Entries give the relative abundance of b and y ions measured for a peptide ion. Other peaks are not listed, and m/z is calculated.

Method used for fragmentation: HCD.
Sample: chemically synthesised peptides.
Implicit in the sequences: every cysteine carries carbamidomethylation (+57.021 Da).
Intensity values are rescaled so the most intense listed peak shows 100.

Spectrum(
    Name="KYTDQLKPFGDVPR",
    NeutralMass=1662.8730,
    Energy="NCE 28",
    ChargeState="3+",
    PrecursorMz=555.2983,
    peaks=[(175.119, 4, "y(1)"), (272.172, 7, "y(2)"), (292.166, 8, "b(2)"), (371.240, 28, "y(3)"), (393.213, 3, "b(3)"), (394.208, 75, "y(7) 2+"), (439.243, 1, "b(7) 2+"), (486.267, 4, "y(4)"), (487.769, 4, "b(8) 2+"), (508.240, 11, "b(4)"), (543.289, 26, "y(5)"), (561.303, 4, "b(9) 2+"), (578.827, 8, "y(10) 2+"), (647.327, 4, "b(11) 2+"), (686.865, 32, "y(12) 2+"), (690.357, 20, "y(6)"), (749.383, 30, "b(6)"), (768.396, 34, "y(13) 2+"), (787.410, 100, "y(7)"), (877.478, 14, "b(7)"), (915.505, 7, "y(8)"), (1028.589, 1, "y(9)")]
)

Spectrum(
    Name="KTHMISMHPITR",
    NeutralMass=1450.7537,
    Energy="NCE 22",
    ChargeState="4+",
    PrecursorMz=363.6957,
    peaks=[(175.119, 3, "y(1)"), (184.108, 2, "b(3) 2+"), (243.655, 100, "y(4) 2+"), (249.628, 1, "b(4) 2+"), (276.167, 14, "y(2)"), (312.185, 13, "y(5) 2+"), (322.826, 2, "b(8) 3+"), (349.686, 3, "b(6) 2+"), (362.525, 6, "y(9) 3+"), (367.209, 9, "b(3)"), (377.705, 4, "y(6) 2+"), (389.251, 16, "y(3)"), (408.211, 3, "y(10) 3+"), (415.207, 2, "b(7) 2+"), (421.221, 47, "y(7) 2+"), (441.894, 25, "y(11) 3+"), (477.763, 29, "y(8) 2+"), (483.736, 6, "b(8) 2+"), (486.303, 46, "y(4)"), (498.249, 4, "b(4)"), (543.283, 8, "y(9) 2+"), (623.362, 5, "y(5)"), (754.403, 2, "y(6)"), (829.406, 3, "b(7)"), (841.435, 2, "y(7)")]
)

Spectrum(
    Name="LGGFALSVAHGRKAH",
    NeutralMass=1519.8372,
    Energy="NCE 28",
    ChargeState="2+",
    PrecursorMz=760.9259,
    peaks=[(156.077, 68, "y(1)"), (171.113, 3, "b(2)"), (227.114, 19, "y(2)"), (228.134, 11, "b(3)"), (355.209, 8, "y(3)"), (375.203, 9, "b(4)"), (446.240, 36, "b(5)"), (481.768, 15, "y(9) 2+"), (511.310, 7, "y(4)"), (538.310, 26, "y(10) 2+"), (559.324, 14, "b(6)"), (568.331, 47, "y(5)"), (573.828, 30, "y(11) 2+"), (646.356, 6, "b(7)"), (647.362, 11, "y(12) 2+"), (647.873, 24, "b(13) 2+"), (675.873, 31, "y(13) 2+"), (683.391, 73, "b(14) 2+"), (704.384, 34, "y(14) 2+"), (705.390, 58, "y(6)"), (745.424, 6, "b(8)"), (776.427, 91, "y(7)"), (816.461, 5, "b(9)"), (875.496, 33, "y(8)"), (953.520, 14, "b(10)"), (962.528, 100, "y(9)"), (1075.612, 41, "y(10)"), (1146.649, 25, "y(11)"), (1166.643, 7, "b(12)"), (1294.738, 14, "b(13)"), (1365.775, 35, "b(14)")]
)

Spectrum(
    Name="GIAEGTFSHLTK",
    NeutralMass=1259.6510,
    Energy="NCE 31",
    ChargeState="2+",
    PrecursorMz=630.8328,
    peaks=[(147.113, 16, "y(1)"), (171.113, 81, "b(2)"), (242.150, 51, "b(3)"), (248.160, 27, "y(2)"), (361.245, 16, "y(3)"), (366.706, 1, "y(6) 2+"), (371.193, 7, "b(4)"), (417.229, 2, "y(7) 2+"), (428.214, 1, "b(5)"), (445.740, 14, "y(8) 2+"), (498.303, 20, "y(4)"), (510.261, 14, "y(9) 2+"), (545.780, 49, "y(10) 2+"), (585.336, 25, "y(5)"), (602.322, 4, "y(11) 2+"), (732.404, 30, "y(6)"), (763.362, 1, "b(8)"), (833.452, 20, "y(7)"), (890.473, 100, "y(8)"), (900.421, 7, "b(9)"), (1013.505, 7, "b(10)"), (1019.516, 48, "y(9)"), (1090.553, 80, "y(10)"), (1114.553, 3, "b(11)")]
)